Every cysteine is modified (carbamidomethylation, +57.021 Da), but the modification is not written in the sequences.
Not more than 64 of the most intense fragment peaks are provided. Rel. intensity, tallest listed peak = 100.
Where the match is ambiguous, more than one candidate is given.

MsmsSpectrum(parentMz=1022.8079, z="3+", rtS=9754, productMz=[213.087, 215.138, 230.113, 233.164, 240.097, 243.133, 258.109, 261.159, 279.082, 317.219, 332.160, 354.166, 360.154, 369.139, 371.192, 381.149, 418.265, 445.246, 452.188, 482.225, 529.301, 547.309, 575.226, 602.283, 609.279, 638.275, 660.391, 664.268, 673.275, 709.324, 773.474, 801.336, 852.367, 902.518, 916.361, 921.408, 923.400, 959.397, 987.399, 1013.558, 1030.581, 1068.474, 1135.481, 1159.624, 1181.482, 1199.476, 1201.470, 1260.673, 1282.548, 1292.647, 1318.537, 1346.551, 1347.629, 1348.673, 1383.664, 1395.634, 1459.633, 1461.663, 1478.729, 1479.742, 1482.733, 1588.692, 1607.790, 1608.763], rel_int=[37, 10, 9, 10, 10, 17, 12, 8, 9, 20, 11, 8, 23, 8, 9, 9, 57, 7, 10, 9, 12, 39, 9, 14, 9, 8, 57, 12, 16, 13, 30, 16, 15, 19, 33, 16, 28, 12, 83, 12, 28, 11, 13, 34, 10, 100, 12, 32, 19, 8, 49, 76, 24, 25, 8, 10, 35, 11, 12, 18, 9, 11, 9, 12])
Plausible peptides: {"M(ox)MSGIHQDAPDFIEMSTEQEILETGIK": "55%", "MM(ox)SGIHQDAPDFIEMSTEQEILETGIK": "40%"}
Peak labels (first sequence): b11 at 1199.476; b9 at 987.399; b12 at 1346.551; y4 at 418.265; y6 at 660.391; y5 at 547.309; internal-PD at 213.087; b13 at 1459.633; y10 at 1159.624; b8 at 916.361; y11 at 1260.673; y7 at 773.474; y9 at 1030.581; b9-CH4SO at 923.400; internal-PDF at 360.154; y3 at 317.219; b12-CH4SO at 1282.548; y8 at 902.518; y13+i at 1479.742; internal-IE at 243.133; b6 at 673.275; b7 at 801.336; b8-CH4SO at 852.367; internal-PDFIE at 602.283; b11-CH4SO at 1135.481; y13 at 1478.729; internal-EQ at 258.109; y9-NH3 at 1013.558; y5-H2O at 529.301; b14 at 1588.692; b13-CH4SO at 1395.634; b11-H2O at 1181.482; internal-IE-CO at 215.138; internal-FI-CO at 233.164; internal-HQDA at 452.188; internal-EQ-H2O at 240.097; y14 at 1607.790; internal-HQD at 381.149; b6-CH4SO at 609.279; internal-EQ-CO at 230.113; b2 at 279.082; internal-QEI at 371.192; internal-FI at 261.159

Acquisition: Origin (species): Schistosoma mansoni. Protease for the digest: trypsin.